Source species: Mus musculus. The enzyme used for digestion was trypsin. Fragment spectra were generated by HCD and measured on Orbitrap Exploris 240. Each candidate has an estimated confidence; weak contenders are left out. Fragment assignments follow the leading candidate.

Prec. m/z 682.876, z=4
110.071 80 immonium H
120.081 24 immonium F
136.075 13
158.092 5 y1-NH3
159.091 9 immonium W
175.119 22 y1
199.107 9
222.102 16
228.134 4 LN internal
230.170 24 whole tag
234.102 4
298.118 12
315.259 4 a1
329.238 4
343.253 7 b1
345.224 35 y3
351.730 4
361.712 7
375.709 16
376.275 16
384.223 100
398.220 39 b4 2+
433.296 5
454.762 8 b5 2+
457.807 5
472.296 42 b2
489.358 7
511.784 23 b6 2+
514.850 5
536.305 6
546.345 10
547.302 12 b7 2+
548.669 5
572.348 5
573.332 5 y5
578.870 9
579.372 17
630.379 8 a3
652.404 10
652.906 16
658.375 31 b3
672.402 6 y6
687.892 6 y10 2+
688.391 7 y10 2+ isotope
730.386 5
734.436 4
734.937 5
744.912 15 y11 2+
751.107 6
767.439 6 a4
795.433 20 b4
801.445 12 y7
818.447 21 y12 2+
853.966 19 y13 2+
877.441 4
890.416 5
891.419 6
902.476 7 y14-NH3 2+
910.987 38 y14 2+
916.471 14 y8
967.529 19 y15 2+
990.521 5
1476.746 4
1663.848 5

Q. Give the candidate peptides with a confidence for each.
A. (tmt)-IEWHLNAFNTK(tmt)DEVIDAVR (confident)